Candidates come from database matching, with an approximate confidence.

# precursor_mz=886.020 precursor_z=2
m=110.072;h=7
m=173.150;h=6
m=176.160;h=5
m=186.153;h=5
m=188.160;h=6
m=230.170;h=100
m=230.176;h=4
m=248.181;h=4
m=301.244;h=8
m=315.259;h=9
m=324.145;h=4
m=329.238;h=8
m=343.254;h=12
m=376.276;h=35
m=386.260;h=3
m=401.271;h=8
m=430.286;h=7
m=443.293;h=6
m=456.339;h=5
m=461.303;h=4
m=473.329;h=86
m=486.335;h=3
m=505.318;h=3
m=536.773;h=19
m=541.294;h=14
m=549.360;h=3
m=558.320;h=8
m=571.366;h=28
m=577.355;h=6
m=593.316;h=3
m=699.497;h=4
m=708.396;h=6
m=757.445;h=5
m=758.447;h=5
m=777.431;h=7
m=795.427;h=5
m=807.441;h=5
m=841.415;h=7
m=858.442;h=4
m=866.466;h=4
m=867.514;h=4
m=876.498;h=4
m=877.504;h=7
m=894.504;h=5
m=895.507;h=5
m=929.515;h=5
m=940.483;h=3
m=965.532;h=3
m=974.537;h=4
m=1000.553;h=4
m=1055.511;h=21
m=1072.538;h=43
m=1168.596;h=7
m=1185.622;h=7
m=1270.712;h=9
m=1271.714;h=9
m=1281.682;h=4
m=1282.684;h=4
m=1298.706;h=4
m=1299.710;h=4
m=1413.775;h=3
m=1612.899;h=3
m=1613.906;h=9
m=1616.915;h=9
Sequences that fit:
  (tmt)-GRDWNVDLIPK(tmt) - firm
Modified residues: a TMT 6/10/11-plex tag on the N-terminus and a TMT 6/10/11-plex tag on K11
Elemental formula: C75[13C]8H133N19[15N]2O21
Monoisotopic mass: 1770.0194 Da
Explained intensity: 63%
Bond coverage: 7 of 10
Order not shown by the fragments: G1-R2, W4-N5, V6-D7
What each peak is:
m/z 230.170: intact tag
m/z 376.276: y1
m/z 443.293: b2
m/z 473.329: y2
m/z 505.318: y7-H2O(2+)
m/z 536.773: b7(2+)
m/z 541.294: b3-NH3
m/z 558.320: b3
m/z 593.316: b8(2+)
m/z 699.497: y4
m/z 841.415: b5-NH3
m/z 858.442: b5
m/z 877.504: precursor-NH3(2+)
m/z 940.483: b6-NH3
m/z 1055.511: b7-NH3
m/z 1072.538: b7
m/z 1168.596: b8-NH3
m/z 1185.622: b8
m/z 1270.712: a9
m/z 1271.714: a9 13C
m/z 1281.682: b9-NH3
m/z 1282.684: b9-NH3 13C
m/z 1298.706: b9
m/z 1299.710: b9 13C

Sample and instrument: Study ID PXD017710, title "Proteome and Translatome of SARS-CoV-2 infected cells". The sample material stems from Homo sapiens. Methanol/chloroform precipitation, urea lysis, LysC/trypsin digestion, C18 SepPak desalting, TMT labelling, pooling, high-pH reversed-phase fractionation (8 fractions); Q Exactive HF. The sample: run type: fraction series; material: cells; fraction: 6. Protease used: trypsin. Fragmentation by HCD; spectra measured on Q Exactive HF.